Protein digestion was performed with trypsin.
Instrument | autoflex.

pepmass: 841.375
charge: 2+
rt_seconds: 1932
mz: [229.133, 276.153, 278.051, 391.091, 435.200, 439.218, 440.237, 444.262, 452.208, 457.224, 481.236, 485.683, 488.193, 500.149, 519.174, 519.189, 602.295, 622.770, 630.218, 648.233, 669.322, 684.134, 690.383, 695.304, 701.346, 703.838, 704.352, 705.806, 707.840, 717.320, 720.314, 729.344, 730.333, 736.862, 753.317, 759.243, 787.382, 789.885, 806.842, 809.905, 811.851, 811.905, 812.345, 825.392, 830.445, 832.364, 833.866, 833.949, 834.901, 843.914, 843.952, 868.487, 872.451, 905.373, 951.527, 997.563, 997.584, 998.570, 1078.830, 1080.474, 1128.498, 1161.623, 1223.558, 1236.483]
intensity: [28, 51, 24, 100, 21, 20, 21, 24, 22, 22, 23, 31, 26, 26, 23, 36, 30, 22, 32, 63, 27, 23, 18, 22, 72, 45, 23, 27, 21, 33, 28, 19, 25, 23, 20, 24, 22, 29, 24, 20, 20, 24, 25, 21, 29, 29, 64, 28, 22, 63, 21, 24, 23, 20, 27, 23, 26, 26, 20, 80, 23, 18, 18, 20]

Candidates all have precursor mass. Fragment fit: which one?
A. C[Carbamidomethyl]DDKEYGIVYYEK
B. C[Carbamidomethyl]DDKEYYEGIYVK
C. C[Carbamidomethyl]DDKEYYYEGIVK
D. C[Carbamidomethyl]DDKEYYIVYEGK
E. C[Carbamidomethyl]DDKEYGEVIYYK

A = C[Carbamidomethyl]DDKEYGIVYYEK. Ion types: b and y; matched: 8 for A, 4 for B, 4 for C, 4 for D and 4 for E.

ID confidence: 99%
Peak labels: 276.15 y2, 391.09 b3, 439.22 y3, 519.19 b4, 630.22 b5-H2O, 648.23 b5, 701.35 y5, 703.84 y11(2+), 832.36 precursor-H2O(2+), 1080.47 b9